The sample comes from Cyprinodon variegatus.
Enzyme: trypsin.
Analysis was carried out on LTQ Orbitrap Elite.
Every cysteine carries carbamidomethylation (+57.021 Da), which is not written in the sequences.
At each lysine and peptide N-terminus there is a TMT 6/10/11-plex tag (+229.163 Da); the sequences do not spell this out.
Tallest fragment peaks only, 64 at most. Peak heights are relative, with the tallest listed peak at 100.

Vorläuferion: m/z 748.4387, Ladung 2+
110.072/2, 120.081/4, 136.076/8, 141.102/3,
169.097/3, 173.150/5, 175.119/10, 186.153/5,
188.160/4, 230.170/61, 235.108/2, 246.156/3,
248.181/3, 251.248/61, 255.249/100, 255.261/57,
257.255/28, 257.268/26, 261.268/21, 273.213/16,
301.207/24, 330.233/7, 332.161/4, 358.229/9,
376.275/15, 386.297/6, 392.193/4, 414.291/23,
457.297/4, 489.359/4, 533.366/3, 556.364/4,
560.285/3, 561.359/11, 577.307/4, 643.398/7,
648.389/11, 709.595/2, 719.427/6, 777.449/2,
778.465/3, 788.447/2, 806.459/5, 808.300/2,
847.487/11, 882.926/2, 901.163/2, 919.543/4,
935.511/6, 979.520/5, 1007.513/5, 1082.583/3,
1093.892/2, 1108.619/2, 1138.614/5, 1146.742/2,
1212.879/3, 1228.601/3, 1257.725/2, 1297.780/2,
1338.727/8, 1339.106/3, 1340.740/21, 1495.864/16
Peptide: ALFSAQCIK
Reliability: firm
Modified residues: only the fixed ones
Chemical formula: C62[13C]8H116N14[15N]2O17S
Calculated mass: 1494.8634 Da
Matched intensity: 34%
Precursor neutral mass: 1494.863 Da
Peak identities: 120.081: Imm-F | 230.170: whole tag | 273.213: a(1) | 301.207: b(1) | 376.275: y(1) | 386.297: a(2) | 414.291: b(2) | 489.359: y(2) | 533.366: a(3) | 561.359: b(3) | 648.389: b(4) | 719.427: b(5) | 777.449: y(4) | 847.487: b(6) | 935.511: y(6) | 979.520: a(7) | 1007.513: b(7) | 1082.583: y(7) | 1495.864: p